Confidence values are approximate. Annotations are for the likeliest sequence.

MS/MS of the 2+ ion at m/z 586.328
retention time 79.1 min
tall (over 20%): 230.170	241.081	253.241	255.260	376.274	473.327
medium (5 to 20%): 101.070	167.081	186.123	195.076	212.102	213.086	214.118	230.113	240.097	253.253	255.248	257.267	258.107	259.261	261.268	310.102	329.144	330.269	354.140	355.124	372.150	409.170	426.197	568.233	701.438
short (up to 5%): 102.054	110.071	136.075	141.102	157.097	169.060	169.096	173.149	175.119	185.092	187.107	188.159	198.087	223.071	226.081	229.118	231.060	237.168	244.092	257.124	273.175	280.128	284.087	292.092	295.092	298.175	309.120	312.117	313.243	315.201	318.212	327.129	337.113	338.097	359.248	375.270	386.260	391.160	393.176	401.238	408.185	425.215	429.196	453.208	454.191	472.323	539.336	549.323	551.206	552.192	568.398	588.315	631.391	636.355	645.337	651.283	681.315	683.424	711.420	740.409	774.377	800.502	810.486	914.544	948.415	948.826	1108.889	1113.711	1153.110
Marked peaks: 473.327 = y(2)+ | 230.170 = tag ion | 376.274 = y(1)+ | 241.081 = b(2)-NH3+ | 355.124 = b(3)-NH3+ | 230.113 = a(2)+ | 354.140 = b(3)-H2O+ | 240.097 = b(2)-H2O+ | 701.438 = y(4)+ | 258.107 = b(2)+ | 372.150 = b(3)+ | 568.233 = b(5)-H2O+ | 101.070 = a(1)+ | 329.144 = int(NVD) | 453.208 = b(4)-H2O+ | 102.054 = Imm-E | 800.502 = y(5)+ | 914.544 = y(6)+ | 568.398 = y(3)-H2O+ | 454.191 = b(4)-NH3+ | 683.424 = y(4)-H2O+ | 681.315 = b(6)-H2O+ | 359.248 = y(1)-NH3+
Candidate peptides:
1) QENVDLPK(+229.16) (confident, 99%)
Molecular formula: C48[13C]4H87N12[15N]O17 | Matched intensity: 46% | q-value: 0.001 | Protein match: Lectin, mannose-binding 1 (MGAL_10B045010, A0A8B6CGY0) | Residues: 221-228 | Organism: Mytilus galloprovincialis

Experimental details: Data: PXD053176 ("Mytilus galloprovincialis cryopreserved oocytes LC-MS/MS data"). The sample originates from Mytilus galloprovincialis. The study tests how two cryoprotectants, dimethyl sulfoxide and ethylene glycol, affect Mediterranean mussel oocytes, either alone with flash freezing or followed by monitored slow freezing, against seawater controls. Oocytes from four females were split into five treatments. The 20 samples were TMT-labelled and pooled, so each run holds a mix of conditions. For digestion, trypsin was used. Data were collected on LTQ Orbitrap Elite.